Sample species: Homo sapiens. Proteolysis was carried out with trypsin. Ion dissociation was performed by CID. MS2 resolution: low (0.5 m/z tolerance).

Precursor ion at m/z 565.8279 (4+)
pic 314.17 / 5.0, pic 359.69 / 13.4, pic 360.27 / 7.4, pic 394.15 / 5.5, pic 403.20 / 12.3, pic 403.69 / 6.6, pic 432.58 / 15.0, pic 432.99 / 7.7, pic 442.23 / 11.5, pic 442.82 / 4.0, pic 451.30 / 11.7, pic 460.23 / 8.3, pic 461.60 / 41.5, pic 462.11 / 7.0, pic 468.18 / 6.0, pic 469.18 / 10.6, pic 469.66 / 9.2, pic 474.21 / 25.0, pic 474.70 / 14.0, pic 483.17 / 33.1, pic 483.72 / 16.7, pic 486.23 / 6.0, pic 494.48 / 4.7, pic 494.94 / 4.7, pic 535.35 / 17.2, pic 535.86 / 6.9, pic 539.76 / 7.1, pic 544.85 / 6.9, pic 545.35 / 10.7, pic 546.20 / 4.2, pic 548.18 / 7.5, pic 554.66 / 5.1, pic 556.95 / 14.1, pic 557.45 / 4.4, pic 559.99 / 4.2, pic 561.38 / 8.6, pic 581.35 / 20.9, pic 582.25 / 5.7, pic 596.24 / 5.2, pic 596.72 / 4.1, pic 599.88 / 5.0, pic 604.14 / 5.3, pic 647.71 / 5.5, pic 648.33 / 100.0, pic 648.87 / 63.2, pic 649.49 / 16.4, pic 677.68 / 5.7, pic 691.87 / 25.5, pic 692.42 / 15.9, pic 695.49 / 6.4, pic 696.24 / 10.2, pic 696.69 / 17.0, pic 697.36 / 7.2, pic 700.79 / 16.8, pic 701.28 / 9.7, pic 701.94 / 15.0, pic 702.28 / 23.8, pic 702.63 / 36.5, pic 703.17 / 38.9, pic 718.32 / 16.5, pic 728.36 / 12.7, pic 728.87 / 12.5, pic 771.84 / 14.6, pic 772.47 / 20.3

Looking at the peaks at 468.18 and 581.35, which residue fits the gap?
The gap amounts to 113.17; the matching residue is leucine or isoleucine (L/I) at residue mass 113.08.

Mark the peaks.
359.69 -> b3(2+); 403.20 -> b4(2+); 451.30 -> y1; 468.18 -> b1; 483.17 -> b5(2+); 581.35 -> b2; 582.25 -> b2 13C; 599.88 -> y5(2+); 648.33 -> y6(2+); 718.32 -> b3; 728.36 -> y7(2+)

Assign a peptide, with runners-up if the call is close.
(+304.21)-YLHSC(+57.02)PESVK(+304.21)K(+304.21)
Estimated probability: 99%

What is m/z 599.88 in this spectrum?
m/z 599.88 is labelled y5(2+), which refers to the last 5 residues (ESVKK), charge 2+.